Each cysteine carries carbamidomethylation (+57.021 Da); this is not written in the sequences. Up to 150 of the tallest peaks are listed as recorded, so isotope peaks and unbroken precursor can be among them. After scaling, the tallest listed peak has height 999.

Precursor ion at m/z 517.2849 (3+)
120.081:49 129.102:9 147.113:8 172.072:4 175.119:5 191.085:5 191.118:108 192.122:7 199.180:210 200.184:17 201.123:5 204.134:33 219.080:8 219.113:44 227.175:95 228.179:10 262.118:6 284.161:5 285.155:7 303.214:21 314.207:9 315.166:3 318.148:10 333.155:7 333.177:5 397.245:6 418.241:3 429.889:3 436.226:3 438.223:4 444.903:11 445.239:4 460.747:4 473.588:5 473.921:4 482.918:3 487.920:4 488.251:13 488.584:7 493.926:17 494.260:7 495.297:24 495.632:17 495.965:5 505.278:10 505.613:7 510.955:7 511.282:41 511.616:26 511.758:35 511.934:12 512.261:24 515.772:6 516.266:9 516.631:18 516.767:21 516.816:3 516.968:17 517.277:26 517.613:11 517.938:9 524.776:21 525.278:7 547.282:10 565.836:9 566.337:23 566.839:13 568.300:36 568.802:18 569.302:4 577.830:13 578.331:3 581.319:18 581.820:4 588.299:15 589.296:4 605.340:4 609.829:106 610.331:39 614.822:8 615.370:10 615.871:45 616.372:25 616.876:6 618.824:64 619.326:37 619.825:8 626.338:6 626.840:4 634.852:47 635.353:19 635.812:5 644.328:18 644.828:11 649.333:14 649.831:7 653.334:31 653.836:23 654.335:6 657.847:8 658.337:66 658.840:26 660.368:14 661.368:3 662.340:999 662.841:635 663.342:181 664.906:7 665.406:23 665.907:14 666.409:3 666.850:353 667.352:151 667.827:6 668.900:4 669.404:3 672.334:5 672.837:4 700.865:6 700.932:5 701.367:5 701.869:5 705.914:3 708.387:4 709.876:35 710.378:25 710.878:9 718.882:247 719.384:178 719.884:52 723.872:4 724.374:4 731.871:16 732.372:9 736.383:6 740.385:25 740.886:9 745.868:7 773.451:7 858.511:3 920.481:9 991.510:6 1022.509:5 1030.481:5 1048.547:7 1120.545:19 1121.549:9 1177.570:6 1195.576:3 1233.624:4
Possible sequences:
1) ILSTIFRMPSAEGK	firm
Modifications: none; Molecular formula: C69H116N18O20S; Error: -0.3 ppm; Share of listed intensity explained: 63%; Bonds covered: 10 of 13; Precursor neutral mass: 1548.833 Da
Fragment annotation:
ion	m/z
imm(F)	120.081
y1-H2O	129.102
y1	147.113
a2	199.180
a2 isotope	200.184
int(LS)	201.123
y2	204.134
b2	227.175
b2 isotope	228.179
b3	314.207
y3-H2O	315.166
y3	333.177
b4-H2O	397.245
y8^2	438.223
precursor-H2O^3	511.282
precursor-H2O^3 isotope	511.616
y9^2	511.758
y9^2 isotope	512.261
y10^2	568.300
y10^2 isotope	568.802
y10^2 2nd isotope	569.302
y6	588.299
y11^2	618.824
y11^2 isotope	619.326
y11^2 2nd isotope	619.825
y12-H2O^2	653.334
y12-H2O^2 isotope	653.836
y12-H2O^2 2nd isotope	654.335
y12^2	662.340
y12^2 isotope	662.841
y12^2 2nd isotope	663.342
y13-H2O^2	709.876
y13-H2O^2 isotope	710.378
y13-H2O^2 2nd isotope	710.878
y13^2	718.882
y13^2 isotope	719.384
y13^2 2nd isotope	719.884
y9	1022.509

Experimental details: Acquired with HCD fragmentation. No biological sample was used; the peptides were synthesised.